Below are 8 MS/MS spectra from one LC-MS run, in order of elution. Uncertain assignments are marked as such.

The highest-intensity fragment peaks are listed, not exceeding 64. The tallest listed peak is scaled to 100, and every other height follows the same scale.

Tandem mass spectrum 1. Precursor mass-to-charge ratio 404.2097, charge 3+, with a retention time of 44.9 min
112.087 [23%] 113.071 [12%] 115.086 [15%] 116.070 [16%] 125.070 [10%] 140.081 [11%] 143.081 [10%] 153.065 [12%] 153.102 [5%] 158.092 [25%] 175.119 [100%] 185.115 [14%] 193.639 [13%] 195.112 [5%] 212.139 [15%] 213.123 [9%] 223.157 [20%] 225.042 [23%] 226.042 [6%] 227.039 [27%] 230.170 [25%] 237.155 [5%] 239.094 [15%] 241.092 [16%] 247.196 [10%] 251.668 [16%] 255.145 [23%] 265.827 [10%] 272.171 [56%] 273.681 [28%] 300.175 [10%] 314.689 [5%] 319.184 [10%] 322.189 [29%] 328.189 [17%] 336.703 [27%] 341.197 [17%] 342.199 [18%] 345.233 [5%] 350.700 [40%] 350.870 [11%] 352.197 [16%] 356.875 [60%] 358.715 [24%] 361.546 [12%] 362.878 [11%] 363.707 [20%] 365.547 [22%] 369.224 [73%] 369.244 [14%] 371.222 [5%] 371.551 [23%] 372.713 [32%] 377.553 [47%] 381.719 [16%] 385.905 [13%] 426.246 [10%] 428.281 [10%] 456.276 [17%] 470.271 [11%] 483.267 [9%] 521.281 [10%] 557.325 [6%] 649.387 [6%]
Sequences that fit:
  (tmt)-RSTS(ph)TPPR: 90%
  (tmt)-RST(ph)STPPR: 5%
Intensity explained: 40%; Cleavages seen: 6 of 7; Protein's organism: Chlamydomonas reinhardtii
Ion assignments (top candidate): {"175.119": "y1", "272.171": "y2", "369.224": "y3", "185.115": "y3(2+)", "470.271": "y4", "193.639": "b1(2+)", "237.155": "b2(2+)", "158.092": "y1-NH3", "255.145": "y2-NH3", "352.197": "y3-NH3", "456.276": "b2-NH3", "557.325": "b3-NH3", "322.189": "b4-H3PO4(2+)", "372.713": "b5-H3PO4(2+)", "371.551": "parent-H3PO4(3+)", "112.087": "Imm-R-NH3", "230.170": "whole tag"}

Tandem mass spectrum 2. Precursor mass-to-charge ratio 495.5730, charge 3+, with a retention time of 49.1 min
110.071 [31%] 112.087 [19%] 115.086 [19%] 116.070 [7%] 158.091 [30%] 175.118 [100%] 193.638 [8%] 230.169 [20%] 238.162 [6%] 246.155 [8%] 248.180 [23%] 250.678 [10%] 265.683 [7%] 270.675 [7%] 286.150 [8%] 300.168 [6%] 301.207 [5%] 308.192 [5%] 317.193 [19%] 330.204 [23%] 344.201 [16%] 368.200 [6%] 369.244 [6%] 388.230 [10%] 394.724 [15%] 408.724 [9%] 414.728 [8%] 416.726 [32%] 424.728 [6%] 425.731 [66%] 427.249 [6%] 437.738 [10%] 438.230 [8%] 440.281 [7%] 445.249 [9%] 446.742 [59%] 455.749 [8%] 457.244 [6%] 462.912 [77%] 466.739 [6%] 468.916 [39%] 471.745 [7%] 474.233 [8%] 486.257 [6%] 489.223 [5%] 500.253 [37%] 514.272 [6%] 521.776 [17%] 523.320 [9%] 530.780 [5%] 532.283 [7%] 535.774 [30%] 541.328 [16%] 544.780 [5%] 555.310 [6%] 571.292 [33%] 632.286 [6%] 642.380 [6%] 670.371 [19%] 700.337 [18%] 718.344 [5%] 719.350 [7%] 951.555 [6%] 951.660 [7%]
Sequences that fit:
  (tmt)-RATEEGS(ph)GAAAR: 99%
Intensity explained: 50%; Cleavages seen: 8 of 11
Ion assignments: {"175.118": "y1", "246.155": "y2", "317.193": "y3", "388.230": "y4", "445.249": "y5", "193.638": "b1(2+)", "344.201": "b4(2+)", "408.724": "b5(2+)", "158.091": "y1-NH3", "300.168": "y3-NH3", "514.272": "y6-H3PO4", "571.292": "y7-H3PO4", "286.150": "y7-H3PO4(2+)", "700.337": "y8-H3PO4", "440.281": "b2-NH3", "541.328": "b3-NH3", "270.675": "b3-H2O(2+)", "670.371": "b4-NH3", "471.745": "b7-H3PO4(2+)", "500.253": "b8-H3PO4(2+)", "535.774": "b9-H3PO4(2+)", "462.912": "parent-H3PO4(3+)", "112.087": "Imm-R-NH3", "230.169": "whole tag"}

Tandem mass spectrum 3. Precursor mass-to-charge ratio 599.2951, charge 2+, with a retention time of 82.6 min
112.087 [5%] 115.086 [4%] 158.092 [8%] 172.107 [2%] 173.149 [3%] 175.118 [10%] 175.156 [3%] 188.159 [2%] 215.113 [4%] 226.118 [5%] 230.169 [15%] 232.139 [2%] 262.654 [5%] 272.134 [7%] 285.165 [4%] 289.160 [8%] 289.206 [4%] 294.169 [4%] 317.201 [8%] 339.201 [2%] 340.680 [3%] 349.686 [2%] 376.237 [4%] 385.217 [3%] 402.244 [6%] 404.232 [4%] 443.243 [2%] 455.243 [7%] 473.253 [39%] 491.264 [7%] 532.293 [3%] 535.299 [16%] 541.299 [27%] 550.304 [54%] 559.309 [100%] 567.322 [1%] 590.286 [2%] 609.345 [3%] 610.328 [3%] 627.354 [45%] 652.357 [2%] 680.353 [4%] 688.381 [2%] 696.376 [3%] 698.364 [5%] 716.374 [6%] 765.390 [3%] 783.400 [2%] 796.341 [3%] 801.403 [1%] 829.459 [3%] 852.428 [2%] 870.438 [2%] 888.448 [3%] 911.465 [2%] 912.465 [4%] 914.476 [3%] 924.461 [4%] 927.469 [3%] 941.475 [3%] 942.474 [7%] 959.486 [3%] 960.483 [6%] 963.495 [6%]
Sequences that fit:
  (tmt)-SSS(ph)PQLGGR: 99%
Intensity explained: 49%; Cleavages seen: 7 of 8; Protein's organism: Chlamydomonas reinhardtii
Ion assignments: {"175.118": "y1", "232.139": "y2", "289.160": "y3", "402.244": "y4", "627.354": "y6", "317.201": "b1", "404.232": "b2", "796.341": "b5", "158.092": "y1-NH3", "215.113": "y2-NH3", "272.134": "y3-NH3", "385.217": "y4-NH3", "610.328": "y6-NH3", "696.376": "y7-H3PO4", "783.400": "y8-H3PO4", "473.253": "b3-H3PO4", "698.364": "b5-H3PO4", "289.206": "a1", "376.237": "a2", "550.304": "parent-H3PO4(2+)", "590.286": "parent-H2O(2+)", "226.118": "int(PQ)", "339.201": "int(PQL)", "112.087": "Imm-R-NH3", "230.169": "whole tag"}

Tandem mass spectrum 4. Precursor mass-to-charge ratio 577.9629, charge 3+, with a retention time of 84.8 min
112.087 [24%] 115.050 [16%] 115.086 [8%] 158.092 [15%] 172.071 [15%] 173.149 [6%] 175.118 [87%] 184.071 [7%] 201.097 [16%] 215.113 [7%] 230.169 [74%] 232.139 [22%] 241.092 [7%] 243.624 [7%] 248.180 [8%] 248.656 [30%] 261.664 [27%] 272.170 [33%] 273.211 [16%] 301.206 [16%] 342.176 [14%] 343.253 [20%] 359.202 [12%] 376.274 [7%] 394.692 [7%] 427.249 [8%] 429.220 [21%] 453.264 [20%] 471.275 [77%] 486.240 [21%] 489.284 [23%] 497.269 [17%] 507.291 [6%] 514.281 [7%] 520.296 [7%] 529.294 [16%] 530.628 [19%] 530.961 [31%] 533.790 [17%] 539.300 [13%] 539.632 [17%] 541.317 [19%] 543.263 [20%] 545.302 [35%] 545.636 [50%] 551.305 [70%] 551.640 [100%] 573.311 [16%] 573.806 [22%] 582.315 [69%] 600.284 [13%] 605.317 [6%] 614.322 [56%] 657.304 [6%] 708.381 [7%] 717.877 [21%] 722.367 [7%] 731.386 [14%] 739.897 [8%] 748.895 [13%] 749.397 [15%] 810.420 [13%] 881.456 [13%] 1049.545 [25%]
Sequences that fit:
  (tmt)-ATS(ph)PPAAGRPASPSR: 80%
  (tmt)-AT(ph)SPPAAGRPASPSR: 10%
Protein's organism: Chlamydomonas reinhardtii
Ion assignments (top candidate): {"175.118": "y1", "359.202": "y3", "614.322": "y6", "533.790": "y11(2+)", "582.315": "y12(2+)", "301.206": "b1", "158.092": "y1-NH3", "342.176": "y3-NH3", "810.420": "y8-NH3", "881.456": "y9-NH3", "1049.545": "y11-NH3", "573.311": "y12-H2O(2+)", "573.806": "y12-NH3(2+)", "657.304": "y13-NH3(2+)", "471.275": "b3-H3PO4", "273.211": "a1", "545.302": "parent-H3PO4(3+)", "112.087": "Imm-R-NH3", "230.169": "whole tag", "545.636": "parent-H3PO4(3+)+i"}

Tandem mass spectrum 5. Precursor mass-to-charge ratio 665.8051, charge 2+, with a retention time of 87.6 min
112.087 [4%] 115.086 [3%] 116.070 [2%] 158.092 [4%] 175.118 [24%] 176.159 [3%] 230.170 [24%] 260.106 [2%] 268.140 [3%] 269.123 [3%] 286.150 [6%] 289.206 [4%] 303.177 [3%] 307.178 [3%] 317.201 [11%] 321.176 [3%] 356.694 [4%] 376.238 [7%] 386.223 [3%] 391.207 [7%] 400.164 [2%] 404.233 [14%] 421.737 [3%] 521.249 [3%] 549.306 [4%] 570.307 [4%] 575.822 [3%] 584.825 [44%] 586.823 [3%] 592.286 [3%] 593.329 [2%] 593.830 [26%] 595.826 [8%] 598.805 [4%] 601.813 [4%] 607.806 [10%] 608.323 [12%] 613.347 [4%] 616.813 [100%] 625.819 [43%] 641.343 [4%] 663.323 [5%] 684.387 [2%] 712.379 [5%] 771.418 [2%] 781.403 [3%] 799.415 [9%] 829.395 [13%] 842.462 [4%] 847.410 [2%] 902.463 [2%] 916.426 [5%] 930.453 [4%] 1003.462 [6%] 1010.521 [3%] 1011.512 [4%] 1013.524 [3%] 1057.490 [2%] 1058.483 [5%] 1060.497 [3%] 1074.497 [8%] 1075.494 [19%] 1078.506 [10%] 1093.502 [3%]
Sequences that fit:
  (tmt)-SSPS(ph)AASMQR: 95%
Intensity explained: 48%; Cleavages seen: 7 of 9; Protein's organism: Chlamydomonas reinhardtii
Ion assignments: {"175.118": "y1", "303.177": "y2", "521.249": "y4", "592.286": "y5", "663.323": "y6", "317.201": "b1", "404.233": "b2", "158.092": "y1-NH3", "286.150": "y2-NH3", "829.395": "y8-H3PO4", "916.426": "y9-H3PO4", "386.223": "b2-H2O", "570.307": "b4-H3PO4", "641.343": "b5-H3PO4", "712.379": "b6-H3PO4", "799.415": "b7-H3PO4", "930.453": "b8-H3PO4", "289.206": "a1", "376.238": "a2", "616.813": "parent-H3PO4(2+)", "260.106": "int(MQ)", "112.087": "Imm-R-NH3", "230.170": "whole tag"}

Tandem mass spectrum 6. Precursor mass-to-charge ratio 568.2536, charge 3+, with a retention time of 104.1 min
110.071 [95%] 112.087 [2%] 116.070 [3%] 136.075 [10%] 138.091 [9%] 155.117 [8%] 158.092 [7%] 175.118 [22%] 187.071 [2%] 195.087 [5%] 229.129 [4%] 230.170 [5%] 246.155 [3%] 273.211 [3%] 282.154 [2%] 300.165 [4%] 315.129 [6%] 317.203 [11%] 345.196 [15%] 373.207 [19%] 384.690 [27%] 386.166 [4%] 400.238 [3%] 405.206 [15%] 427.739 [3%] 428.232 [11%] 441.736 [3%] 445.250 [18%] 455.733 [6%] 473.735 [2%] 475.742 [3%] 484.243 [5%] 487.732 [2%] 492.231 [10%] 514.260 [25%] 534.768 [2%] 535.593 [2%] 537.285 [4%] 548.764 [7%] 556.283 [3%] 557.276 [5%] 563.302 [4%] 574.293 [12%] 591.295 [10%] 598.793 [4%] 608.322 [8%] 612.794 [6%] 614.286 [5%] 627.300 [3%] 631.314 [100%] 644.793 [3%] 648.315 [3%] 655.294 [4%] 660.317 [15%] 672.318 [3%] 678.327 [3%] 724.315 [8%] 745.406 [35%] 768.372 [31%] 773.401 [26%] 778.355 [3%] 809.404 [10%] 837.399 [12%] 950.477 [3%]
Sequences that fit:
  (tmt)-DM(ox)YS(ph)IHGEQAAR: 99%
Intensity explained: 65%; Cleavages seen: 9 of 11; Protein's organism: Chlamydomonas reinhardtii
Ion assignments: {"175.118": "y1", "246.155": "y2", "445.250": "y4", "574.293": "y5", "631.314": "y6", "768.372": "y7", "384.690": "y7(2+)", "345.196": "b1", "492.231": "b2", "655.294": "b3", "158.092": "y1-NH3", "229.129": "y2-NH3", "300.165": "y3-NH3", "556.283": "y5-H2O", "614.286": "y6-NH3", "950.477": "y9-H3PO4", "475.742": "y9-H3PO4(2+)", "428.232": "b2-CH4SO", "591.295": "b3-CH4SO", "724.315": "b4-H3PO4", "837.399": "b5-H3PO4", "487.732": "b6-H3PO4(2+)", "644.793": "b9-H3PO4(2+)", "317.203": "a1", "627.300": "a3", "535.593": "parent-H3PO4(3+)", "187.071": "int(GE)", "195.087": "int(HG)", "315.129": "int(GEQ)", "386.166": "int(GEQA)", "110.071": "Imm-H", "112.087": "Imm-R-NH3", "136.075": "Imm-Y", "230.170": "whole tag"}

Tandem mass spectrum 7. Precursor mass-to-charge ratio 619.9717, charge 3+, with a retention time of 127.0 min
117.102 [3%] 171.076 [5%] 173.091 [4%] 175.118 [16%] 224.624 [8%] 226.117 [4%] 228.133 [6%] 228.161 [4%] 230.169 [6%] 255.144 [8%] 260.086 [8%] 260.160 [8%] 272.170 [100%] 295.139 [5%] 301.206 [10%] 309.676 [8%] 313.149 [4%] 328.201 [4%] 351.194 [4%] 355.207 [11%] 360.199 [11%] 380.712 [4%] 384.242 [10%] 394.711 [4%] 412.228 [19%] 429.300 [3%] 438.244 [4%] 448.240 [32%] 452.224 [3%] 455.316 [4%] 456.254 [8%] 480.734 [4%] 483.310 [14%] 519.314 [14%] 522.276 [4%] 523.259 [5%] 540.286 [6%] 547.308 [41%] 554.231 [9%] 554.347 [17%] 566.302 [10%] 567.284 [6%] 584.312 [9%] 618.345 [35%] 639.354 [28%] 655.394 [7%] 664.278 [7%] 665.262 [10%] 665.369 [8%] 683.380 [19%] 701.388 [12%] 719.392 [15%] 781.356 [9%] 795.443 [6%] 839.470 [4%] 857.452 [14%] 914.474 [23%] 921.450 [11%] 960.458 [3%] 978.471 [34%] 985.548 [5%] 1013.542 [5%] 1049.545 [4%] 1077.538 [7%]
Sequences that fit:
  (tmt)-AM(ox)VATSDGVVQTT(ph)PR: 98%
Intensity explained: 74%; Cleavages seen: 11 of 14; Protein's organism: Chlamydomonas reinhardtii
Ion assignments: {"175.118": "y1", "272.170": "y2", "554.231": "y4", "781.356": "y6", "301.206": "b1", "448.240": "b2", "547.308": "b3", "618.345": "b4", "719.392": "b5", "921.450": "b7", "978.471": "b8", "1077.538": "b9", "255.144": "y2-NH3", "355.207": "y3-H3PO4", "456.254": "y4-H3PO4", "584.312": "y5-H3PO4", "664.278": "y5-H2O", "665.262": "y5-NH3", "683.380": "y6-H3PO4", "839.470": "y8-H3PO4", "384.242": "b2-CH4SO", "483.310": "b3-CH4SO", "554.347": "b4-CH4SO", "655.394": "b5-CH4SO", "701.388": "b5-H2O", "857.452": "b7-CH4SO", "914.474": "b8-CH4SO", "960.458": "b8-H2O", "1013.542": "b9-CH4SO", "519.314": "a3", "1049.545": "a9", "173.091": "int(AT)", "228.133": "int(VQ)", "260.086": "int(SDG)", "230.169": "whole tag"}

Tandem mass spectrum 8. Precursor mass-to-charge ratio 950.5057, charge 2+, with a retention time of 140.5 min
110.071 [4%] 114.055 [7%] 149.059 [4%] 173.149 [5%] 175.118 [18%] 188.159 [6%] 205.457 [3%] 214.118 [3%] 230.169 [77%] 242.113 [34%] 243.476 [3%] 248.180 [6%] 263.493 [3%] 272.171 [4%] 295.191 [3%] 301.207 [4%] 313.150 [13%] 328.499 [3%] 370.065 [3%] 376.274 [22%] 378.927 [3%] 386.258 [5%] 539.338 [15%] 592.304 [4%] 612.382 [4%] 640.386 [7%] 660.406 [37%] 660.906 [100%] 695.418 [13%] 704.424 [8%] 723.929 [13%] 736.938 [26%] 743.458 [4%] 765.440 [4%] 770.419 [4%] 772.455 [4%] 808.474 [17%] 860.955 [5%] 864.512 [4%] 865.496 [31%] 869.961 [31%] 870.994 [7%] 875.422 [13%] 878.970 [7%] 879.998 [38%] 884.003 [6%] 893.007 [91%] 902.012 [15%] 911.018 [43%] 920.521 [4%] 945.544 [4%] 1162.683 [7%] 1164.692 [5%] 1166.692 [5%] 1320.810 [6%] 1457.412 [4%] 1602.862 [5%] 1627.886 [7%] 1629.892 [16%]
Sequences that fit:
  (ac)-AQATS(ph)PK(tmt)GPATYK(tmt): 85%
  (ac)-AQAT(ph)SPK(tmt)GPATYK(tmt): 15%
Intensity explained: 31%; Cleavages seen: 9 of 12; Protein's organism: Chlamydomonas reinhardtii
Ion assignments (top candidate): {"376.274": "y1", "539.338": "y2", "640.386": "y3", "808.474": "y5", "865.496": "y6", "660.406": "y8(2+)", "114.055": "b1", "242.113": "b2", "313.150": "b3", "214.118": "a2", "230.169": "whole tag"}

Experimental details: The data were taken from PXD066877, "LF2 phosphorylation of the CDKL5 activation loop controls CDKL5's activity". The sample was taken from Chlamydomonas reinhardtii. Conditions of this sample: method: TMT 6-plex, Q Exactive Plus. Proteins were digested with trypsin. Fragmentation method: HCD.